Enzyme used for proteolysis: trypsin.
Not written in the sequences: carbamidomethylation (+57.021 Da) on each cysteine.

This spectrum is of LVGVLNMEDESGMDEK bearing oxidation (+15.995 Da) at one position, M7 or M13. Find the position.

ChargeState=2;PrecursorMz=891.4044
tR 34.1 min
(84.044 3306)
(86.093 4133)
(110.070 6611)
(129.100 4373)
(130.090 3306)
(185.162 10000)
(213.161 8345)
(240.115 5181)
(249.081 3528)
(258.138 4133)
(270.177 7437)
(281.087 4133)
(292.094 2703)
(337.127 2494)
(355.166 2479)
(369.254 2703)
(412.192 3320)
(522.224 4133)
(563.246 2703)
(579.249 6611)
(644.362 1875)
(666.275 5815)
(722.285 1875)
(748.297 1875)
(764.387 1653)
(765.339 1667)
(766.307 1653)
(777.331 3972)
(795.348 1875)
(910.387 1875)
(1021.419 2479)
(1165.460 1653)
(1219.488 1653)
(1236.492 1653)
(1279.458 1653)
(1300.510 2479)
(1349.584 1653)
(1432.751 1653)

Ion(s) y4 at 522.224, y5 at 579.249 and y6 at 666.275: match for M7, no match for M13. The modification is on M7: LVGVLNM(+15.99)EDESGMDEK.

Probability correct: 0.99
Peak assignments: 522.22 = y4, 579.25 = y5, 666.28 = y6, 795.35 = y7, 910.39 = y8, 1300.51 = y11, 213.16 = b2, 270.18 = b3, 369.25 = b4, 129.10 = y1-H2O, 130.09 = y1-NH3, 258.14 = y2-H2O, 777.33 = y7-H2O, 1021.42 = y9-H2O, 1236.49 = y11-CH4SO, 748.30 = y13-NH3 2+, 185.16 = a2, 84.04 = imm(E-H2O)